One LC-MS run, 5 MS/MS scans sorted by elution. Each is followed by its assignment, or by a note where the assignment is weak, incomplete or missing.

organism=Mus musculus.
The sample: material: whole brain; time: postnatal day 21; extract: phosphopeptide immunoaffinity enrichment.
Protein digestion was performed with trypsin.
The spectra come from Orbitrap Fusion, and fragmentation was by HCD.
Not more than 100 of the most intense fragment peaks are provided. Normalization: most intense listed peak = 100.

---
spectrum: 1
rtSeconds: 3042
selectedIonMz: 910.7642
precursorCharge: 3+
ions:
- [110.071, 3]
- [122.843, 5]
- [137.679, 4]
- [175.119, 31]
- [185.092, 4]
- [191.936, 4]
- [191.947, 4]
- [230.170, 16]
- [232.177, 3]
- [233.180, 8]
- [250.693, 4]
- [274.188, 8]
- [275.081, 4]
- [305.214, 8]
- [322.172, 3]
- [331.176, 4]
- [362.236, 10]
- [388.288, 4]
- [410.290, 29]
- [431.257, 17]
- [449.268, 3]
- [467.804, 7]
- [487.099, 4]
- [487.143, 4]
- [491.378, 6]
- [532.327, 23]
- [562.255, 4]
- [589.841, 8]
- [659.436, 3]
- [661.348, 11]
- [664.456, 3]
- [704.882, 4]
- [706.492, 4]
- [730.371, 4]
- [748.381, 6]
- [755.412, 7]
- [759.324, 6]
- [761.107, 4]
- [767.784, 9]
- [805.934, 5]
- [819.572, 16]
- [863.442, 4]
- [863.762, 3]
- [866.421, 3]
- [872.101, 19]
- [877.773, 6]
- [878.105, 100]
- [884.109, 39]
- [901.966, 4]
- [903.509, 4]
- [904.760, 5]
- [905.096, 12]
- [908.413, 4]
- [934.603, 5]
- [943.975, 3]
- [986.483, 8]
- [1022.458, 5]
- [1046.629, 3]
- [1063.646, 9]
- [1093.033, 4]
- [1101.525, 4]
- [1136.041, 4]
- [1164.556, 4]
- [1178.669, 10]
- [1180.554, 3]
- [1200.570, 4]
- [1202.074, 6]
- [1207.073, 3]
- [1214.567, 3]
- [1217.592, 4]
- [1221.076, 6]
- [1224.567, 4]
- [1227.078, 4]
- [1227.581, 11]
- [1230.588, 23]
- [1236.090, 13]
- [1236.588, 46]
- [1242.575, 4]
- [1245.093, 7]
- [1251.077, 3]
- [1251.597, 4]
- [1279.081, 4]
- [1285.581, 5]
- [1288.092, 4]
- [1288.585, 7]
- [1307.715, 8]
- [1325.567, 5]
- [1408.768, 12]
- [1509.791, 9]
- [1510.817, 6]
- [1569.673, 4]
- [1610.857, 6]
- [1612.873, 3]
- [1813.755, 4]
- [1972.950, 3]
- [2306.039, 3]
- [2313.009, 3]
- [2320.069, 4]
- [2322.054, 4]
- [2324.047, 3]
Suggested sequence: (+304.21)-GS(+79.97)TESC(+57.02)NTTTEDEDLK(+304.21)VR
Reliability: medium
Alternative assignments: (+304.21)-GST(+79.97)ESC(+57.02)NTTTEDEDLK(+304.21)VR [very low]
Same sequence; the site is what is uncertain.
Protein match: Calcium/calmodulin-dependent protein kinase type II subunit gamma (Camk2g, Q923T9)
Fragment matches, assuming the first: y1 at 175.119; y2 at 274.188; y3 at 706.492; y4 at 819.572; y4^2 at 410.290; y5 at 934.603; y5^2 at 467.804; y6 at 1063.646; y6^2 at 532.327; y7 at 1178.669; y7^2 at 589.841; y8 at 1307.715; y9 at 1408.768; y9^2 at 704.882; y10 at 1509.791; y10^2 at 755.412; y11 at 1610.857; y11^2 at 805.934; y14^2 at 986.483; y16^2 at 1101.525; b1 at 362.236; b4 at 759.324; y6-NH3 at 1046.629; y16-NH3^2 at 1093.033; y17-H3PO4^2 at 1136.041; b2-H3PO4 at 431.257; b4-H3PO4 at 661.348; b5-H3PO4 at 748.381; b6-H3PO4 at 908.413; b7-H3PO4 at 1022.458; b9-H3PO4 at 1224.567; b12-H3PO4 at 1569.673; b14-H3PO4 at 1813.755; precursor-H3PO4^3 at 878.105; precursor-H2O^3 at 904.760; precursor-NH3^3 at 905.096; internal C(+57.02)N at 275.081; whole tag at 305.214

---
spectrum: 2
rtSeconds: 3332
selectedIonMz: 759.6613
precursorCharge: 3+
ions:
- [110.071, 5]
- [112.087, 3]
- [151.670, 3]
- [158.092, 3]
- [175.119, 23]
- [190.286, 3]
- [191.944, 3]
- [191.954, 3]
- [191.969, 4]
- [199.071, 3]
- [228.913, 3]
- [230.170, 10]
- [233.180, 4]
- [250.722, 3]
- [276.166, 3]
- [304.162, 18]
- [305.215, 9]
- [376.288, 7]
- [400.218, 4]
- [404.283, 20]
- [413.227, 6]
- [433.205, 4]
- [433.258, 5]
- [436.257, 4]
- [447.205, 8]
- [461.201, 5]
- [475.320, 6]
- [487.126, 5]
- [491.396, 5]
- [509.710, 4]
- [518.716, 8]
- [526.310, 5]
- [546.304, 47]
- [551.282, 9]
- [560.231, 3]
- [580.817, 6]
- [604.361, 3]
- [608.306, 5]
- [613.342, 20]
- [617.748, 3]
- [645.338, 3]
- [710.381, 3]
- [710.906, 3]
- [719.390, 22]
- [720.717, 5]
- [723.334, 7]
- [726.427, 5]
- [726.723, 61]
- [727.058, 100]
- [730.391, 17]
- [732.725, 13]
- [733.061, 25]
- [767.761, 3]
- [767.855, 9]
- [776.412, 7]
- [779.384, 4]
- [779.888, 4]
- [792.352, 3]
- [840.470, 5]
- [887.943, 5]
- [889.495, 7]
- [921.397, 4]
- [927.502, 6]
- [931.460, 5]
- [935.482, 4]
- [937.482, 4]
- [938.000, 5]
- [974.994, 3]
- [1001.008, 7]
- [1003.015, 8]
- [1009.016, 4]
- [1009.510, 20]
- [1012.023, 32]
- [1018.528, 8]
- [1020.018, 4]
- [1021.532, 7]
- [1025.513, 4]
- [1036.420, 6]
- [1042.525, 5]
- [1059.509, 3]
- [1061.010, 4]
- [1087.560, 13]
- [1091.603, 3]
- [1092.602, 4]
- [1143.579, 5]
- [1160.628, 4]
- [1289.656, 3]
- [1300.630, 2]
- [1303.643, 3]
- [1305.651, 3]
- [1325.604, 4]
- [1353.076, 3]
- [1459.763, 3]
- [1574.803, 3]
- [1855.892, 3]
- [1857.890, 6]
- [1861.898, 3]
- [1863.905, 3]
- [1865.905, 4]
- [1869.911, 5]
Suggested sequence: (+304.21)-MDGDS(+79.97)EDTDSNISLHTR
Reliability: high
PTMs: a TMTpro tag on the N-terminus and phosphorylation on S5
Mass error: +1.4 ppm
Intensity explained: 18%
Protein match: Cysteine-rich protein 2-binding protein (Kat14, Q8CID0)
Order not fixed by the main ion series: S5-D7
Fragment matches: y1 at 175.119; y2 at 276.166; y3 at 413.227; y4 at 526.310; y5 at 613.342; y6 at 726.427; y7 at 840.470; y8 at 927.502; y9 at 1042.525; y10 at 1143.579; b1 at 436.257; b2 at 551.282; b3 at 608.306; b4 at 723.334; y1-NH3 at 158.092; y9-NH3 at 1025.513; b5-H3PO4 at 792.352; b6-H3PO4 at 921.397; b7-H3PO4 at 1036.420; imm(H) at 110.071; imm(R-NH3) at 112.087; whole tag at 305.215

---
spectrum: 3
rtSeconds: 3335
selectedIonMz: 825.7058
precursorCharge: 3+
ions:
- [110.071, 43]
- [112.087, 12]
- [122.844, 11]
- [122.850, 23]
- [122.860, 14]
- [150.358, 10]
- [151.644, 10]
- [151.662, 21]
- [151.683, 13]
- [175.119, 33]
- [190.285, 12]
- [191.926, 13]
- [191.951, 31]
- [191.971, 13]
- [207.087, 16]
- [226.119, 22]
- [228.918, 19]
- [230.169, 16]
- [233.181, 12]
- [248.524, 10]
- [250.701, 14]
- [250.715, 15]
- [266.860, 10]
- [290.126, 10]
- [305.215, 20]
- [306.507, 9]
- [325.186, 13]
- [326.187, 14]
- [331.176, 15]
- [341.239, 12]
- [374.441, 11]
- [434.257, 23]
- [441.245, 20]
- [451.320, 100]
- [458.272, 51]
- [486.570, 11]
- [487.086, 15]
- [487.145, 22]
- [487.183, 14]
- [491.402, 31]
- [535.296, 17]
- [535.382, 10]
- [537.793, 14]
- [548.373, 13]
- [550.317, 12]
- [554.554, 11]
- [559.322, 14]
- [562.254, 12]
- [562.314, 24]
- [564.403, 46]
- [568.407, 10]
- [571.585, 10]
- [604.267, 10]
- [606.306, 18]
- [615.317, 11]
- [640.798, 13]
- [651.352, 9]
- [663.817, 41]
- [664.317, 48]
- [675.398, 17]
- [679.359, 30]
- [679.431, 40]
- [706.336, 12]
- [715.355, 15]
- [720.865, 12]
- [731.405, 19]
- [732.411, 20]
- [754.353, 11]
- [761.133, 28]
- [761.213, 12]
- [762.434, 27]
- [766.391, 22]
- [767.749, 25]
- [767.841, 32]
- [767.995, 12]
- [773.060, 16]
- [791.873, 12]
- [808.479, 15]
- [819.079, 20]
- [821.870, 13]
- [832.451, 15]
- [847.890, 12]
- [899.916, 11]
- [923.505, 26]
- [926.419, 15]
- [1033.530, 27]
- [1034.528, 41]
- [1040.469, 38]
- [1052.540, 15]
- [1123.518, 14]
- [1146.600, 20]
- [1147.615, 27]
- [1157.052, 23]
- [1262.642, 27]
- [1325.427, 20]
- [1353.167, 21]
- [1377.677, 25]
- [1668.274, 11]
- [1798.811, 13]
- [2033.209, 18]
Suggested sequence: (+304.21)-GSTESC(+57.02)NT(+79.97)TTEDEDLK(+304.21)
Reliability: medium
Alternative assignments: (+304.21)-GSTESC(+57.02)NTT(+79.97)TEDEDLK(+304.21) [very low]; (+304.21)-GSTESC(+57.02)NTTT(+79.97)EDEDLK(+304.21) [very low]
Same sequence; the site is what is uncertain.
Protein match: Calcium/calmodulin-dependent protein kinase type II subunit gamma (Camk2g, Q923T9)
Fragment matches, assuming the first: y1 at 451.320; y2 at 564.403; y3 at 679.431; y4 at 808.479; y5 at 923.505; y6 at 1052.540; b3 at 550.317; b4 at 679.359; b5 at 766.391; b6 at 926.419; b7 at 1040.469; y6-H2O at 1034.528; b8-H3PO4 at 1123.518; whole tag at 305.215

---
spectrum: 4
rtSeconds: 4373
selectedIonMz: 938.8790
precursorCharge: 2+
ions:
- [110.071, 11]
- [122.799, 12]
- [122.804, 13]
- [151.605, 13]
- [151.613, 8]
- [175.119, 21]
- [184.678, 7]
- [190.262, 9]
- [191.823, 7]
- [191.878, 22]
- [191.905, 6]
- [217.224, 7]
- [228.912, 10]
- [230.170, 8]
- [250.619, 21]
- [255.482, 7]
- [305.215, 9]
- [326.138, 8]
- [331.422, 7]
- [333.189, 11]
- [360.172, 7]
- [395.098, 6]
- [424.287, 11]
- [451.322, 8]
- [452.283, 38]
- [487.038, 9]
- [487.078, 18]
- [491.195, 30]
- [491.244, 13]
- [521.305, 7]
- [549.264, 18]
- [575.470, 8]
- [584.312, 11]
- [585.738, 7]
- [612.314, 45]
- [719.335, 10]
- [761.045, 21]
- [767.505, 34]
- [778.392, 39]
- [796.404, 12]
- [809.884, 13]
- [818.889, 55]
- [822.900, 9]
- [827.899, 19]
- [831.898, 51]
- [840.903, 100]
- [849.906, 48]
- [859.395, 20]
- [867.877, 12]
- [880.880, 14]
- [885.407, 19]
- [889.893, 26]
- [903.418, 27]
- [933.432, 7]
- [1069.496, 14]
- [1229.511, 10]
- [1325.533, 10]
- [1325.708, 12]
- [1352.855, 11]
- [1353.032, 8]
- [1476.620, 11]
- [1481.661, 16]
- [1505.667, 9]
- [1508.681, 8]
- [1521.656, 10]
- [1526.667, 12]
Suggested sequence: (+304.21)-FC(+57.02)PS(+79.97)PSTS(+79.97)SEGTR
Reliability: medium
Alternative assignments: (+304.21)-FC(+57.02)PS(+79.97)PST(+79.97)SSEGTR [very low]; (+304.21)-FC(+57.02)PS(+79.97)PS(+79.97)TSSEGTR [very low]
Same sequence; the site is what is uncertain.
Protein match: Deoxycytidine kinase (Dck, P43346)
Fragment matches, assuming the first: y1 at 175.119; y3 at 333.189; y5 at 549.264; b1 at 452.283; b2 at 612.314; y7-H3PO4 at 719.335; y7-H3PO4^2 at 360.172; y9-H3PO4 at 903.418; b4-H3PO4 at 778.392; a1 at 424.287; precursor-H3PO4^2 at 889.893; whole tag at 305.215

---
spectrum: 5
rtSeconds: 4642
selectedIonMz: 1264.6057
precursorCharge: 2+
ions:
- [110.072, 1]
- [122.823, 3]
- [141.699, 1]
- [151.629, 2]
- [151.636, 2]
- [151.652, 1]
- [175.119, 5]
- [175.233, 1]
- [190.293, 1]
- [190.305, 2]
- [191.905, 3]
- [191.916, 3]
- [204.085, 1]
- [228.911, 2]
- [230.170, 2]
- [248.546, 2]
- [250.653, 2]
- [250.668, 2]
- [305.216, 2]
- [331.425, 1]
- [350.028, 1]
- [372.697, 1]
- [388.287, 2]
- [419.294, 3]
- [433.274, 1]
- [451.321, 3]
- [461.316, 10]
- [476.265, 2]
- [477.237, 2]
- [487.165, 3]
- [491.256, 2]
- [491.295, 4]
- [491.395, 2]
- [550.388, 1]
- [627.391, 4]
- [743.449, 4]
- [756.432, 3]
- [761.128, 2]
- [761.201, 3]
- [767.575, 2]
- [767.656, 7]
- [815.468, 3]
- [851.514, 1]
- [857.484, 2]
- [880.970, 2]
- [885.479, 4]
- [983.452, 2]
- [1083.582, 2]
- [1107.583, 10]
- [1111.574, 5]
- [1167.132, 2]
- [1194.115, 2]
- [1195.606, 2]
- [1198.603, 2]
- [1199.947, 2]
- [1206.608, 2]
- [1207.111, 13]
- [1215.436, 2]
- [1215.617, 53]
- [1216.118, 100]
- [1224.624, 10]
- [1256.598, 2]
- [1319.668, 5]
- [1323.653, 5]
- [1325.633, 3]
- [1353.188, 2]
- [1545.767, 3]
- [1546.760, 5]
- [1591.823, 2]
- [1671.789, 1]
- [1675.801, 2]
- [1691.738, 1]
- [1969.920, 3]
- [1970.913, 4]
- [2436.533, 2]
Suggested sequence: (+304.21)-RPS(+79.97)EEPEPDYEAIQTLNR
Reliability: fairly high
PTMs: a TMTpro tag on the N-terminus and phosphorylation on S3
Mass error: +2.1 ppm
Intensity explained: 62%
Protein match: Phosphoprotein associated with glycosphingolipid-enriched microdomains 1 (Pag1, Q3U1F9)
Order not fixed by the main ion series: P2-E5, P6-E7, P8-D9, Y10-E11, A12-N17
Fragment matches: y1 at 175.119; y7 at 815.468; y9 at 1107.583; y11 at 1319.668; y13 at 1545.767; b1 at 461.316; b5 at 983.452; y17-H3PO4 at 1969.920; b3-H3PO4 at 627.391; b4-H3PO4 at 756.432; b5-H3PO4 at 885.479; b7-H3PO4 at 1111.574; b9-H3PO4 at 1323.653; precursor-H3PO4^2 at 1215.617; internal YEAI at 477.237; whole tag at 305.216; precursor-H3PO4^2 M+1 at 1216.118; y13 M+1 at 1546.760; y17-H3PO4 M+1 at 1970.913